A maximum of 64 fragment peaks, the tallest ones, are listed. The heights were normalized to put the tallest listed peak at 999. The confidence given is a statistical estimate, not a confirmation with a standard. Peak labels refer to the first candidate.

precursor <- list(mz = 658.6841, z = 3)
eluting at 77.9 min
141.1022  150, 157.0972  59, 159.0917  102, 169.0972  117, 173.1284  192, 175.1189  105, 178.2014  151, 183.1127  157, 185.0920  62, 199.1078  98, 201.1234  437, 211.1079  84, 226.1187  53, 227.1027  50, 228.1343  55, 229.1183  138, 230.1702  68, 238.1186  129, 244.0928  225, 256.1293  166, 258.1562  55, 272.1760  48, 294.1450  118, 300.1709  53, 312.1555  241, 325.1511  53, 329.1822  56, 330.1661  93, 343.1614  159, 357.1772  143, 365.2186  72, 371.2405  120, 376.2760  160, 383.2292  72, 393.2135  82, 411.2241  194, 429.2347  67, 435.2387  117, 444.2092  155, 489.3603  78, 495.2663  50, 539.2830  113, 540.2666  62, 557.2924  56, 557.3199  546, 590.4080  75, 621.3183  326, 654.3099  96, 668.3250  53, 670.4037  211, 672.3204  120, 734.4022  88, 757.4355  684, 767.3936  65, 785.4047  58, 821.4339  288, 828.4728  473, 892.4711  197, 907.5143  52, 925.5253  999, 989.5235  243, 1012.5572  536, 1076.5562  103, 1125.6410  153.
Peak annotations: 175.1189 = y_1+ +R; 435.2387 = y_3+ +LM[+15.9949]; 621.3183 = y_4+ +W; 734.4022 = y_5+ +I; 821.4339 = y_6+ +S; 411.2241 = y_6++; 892.4711 = y_7+ +A; 989.5235 = y_8+ +P; 495.2663 = y_8++; 1076.5562 = y_9+ +S; 229.1183 = b_2+ +EV; 330.1661 = b_3+ +T; 429.2347 = b_4+ +V; 557.2924 = b_5+ +Q; 672.3204 = b_6+ +D; 785.4047 = b_7+ +L; 258.1562 = y_2-CH4SO+; 371.2405 = y_3-CH4SO+; 557.3199 = y_4-CH4SO+; 670.4037 = y_5-CH4SO+; 757.4355 = y_6-CH4SO+; 828.4728 = y_7-CH4SO+; 925.5253 = y_8-CH4SO+; 1012.5572 = y_9-CH4SO+; 1125.6410 = y_10-CH4SO+; 211.1079 = b_2-H2O+; 312.1555 = b_3-H2O+; 539.2830 = b_5-H2O+; 540.2666 = b_5-NH3+; 654.3099 = b_6-H2O+; 767.3936 = b_7-H2O+; 201.1234 = a_2+; 238.1186 = internal-SPA-H2O; 256.1293 = internal-SPA; 329.1822 = internal-TVQ; 343.1614 = internal-VQD; 357.1772 = internal-QDL; 444.2092 = internal-TVQD; 159.0917 = imm(W)
Suggested sequence: EVTVQDLLSPASIWLM[+15.9949]R
Estimated probability: 99%
Runners-up: none close
Modifications: oxidation on M16
Calculated mass: 1973.0292 Da
Precursor mass error: +0.6 ppm
Share of listed intensity explained: 77%
Bond coverage: 14 of 16
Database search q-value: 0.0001
Precursor neutral mass: 1973.030 Da
Stretches of unproven order: E1-V2, L15-M16

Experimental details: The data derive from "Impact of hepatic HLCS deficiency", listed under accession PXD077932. The sample material stems from Mus musculus. Recorded for this sample: run type: fraction series; material: liver; genotype: Hlcs floxed; time: 24 h fasted; tmt mix: eGFP-injected control and iCre-injected Hlcs liver knockout; fraction: 7. The peptides result from digestion with trypsin. MS instrument: Orbitrap Fusion Lumos | fragmentation: HCD.